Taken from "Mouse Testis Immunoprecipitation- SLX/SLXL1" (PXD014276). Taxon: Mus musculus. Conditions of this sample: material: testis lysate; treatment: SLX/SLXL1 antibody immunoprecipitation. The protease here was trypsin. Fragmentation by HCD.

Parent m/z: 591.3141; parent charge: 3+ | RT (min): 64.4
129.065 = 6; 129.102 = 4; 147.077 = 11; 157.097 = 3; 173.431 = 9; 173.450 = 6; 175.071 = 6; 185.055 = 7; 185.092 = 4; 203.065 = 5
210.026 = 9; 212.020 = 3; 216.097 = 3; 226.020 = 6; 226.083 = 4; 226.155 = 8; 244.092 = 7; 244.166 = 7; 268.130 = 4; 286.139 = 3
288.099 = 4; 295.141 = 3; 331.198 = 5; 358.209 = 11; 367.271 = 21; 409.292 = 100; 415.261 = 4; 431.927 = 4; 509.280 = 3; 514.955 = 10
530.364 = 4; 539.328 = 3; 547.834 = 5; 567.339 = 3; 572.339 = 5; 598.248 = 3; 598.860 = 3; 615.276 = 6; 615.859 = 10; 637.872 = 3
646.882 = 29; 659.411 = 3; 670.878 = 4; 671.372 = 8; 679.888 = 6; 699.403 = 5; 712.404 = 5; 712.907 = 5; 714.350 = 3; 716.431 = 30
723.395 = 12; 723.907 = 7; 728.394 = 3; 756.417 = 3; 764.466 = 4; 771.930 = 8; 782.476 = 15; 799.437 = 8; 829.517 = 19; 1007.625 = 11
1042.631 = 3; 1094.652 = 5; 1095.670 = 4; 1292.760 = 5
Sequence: SSSSMPTSPKPLLQSPK - 0.99
Molecular formula: C76H130N20O26S; Calculated mass: 1770.9186 Da; Error: +1.1 ppm; Explained intensity: 30%; Bond coverage: 9 of 16; Protein match: F-actin-uncapping protein LRRC16A (Carmil1, Q6EDY6); Order taken from the database: P6-T7, P9-K10, P11-L12, L13-Q14, P16-K17
Identified fragments:
129.065 = 6 = n/a; 129.102 = 4 = y1-H2O; 147.077 = 11 = a2; 157.097 = 3 = y3-H2O^2+; 173.431 = 9 = n/a; 173.450 = 6 = n/a; 175.071 = 6 = b2; 185.055 = 7 = n/a; 185.092 = 4 = n/a; 203.065 = 5 = n/a
210.026 = 9 = n/a; 212.020 = 3 = n/a; 216.097 = 3 = n/a; 226.020 = 6 = n/a; 226.083 = 4 = n/a; 226.155 = 8 = y2-H2O; 244.092 = 7 = b3-H2O; 244.166 = 7 = y2; 268.130 = 4 = internal-PTS-H2O; 286.139 = 3 = internal-PTS
288.099 = 4 = n/a; 295.141 = 3 = n/a; 331.198 = 5 = y3; 358.209 = 11 = n/a; 367.271 = 21 = n/a; 409.292 = 100 = n/a; 415.261 = 4 = n/a; 431.927 = 4 = n/a; 509.280 = 3 = n/a; 514.955 = 10 = n/a
530.364 = 4 = n/a; 539.328 = 3 = n/a; 547.834 = 5 = y10^2+; 567.339 = 3 = n/a; 572.339 = 5 = y5; 598.248 = 3 = n/a; 598.860 = 3 = n/a; 615.276 = 6 = n/a; 615.859 = 10 = n/a; 637.872 = 3 = y12-H2O^2+
646.882 = 29 = y12^2+; 659.411 = 3 = n/a; 670.878 = 4 = n/a; 671.372 = 8 = n/a; 679.888 = 6 = n/a; 699.403 = 5 = n/a; 712.404 = 5 = y13^2+; 712.907 = 5 = y13^2+ M+1; 714.350 = 3 = n/a; 716.431 = 30 = n/a
723.395 = 12 = n/a; 723.907 = 7 = n/a; 728.394 = 3 = n/a; 756.417 = 3 = n/a; 764.466 = 4 = y7-H2O; 771.930 = 8 = n/a; 782.476 = 15 = y7; 799.437 = 8 = y15^2+; 829.517 = 19 = n/a; 1007.625 = 11 = y9
1042.631 = 3 = n/a; 1094.652 = 5 = y10; 1095.670 = 4 = n/a; 1292.760 = 5 = y12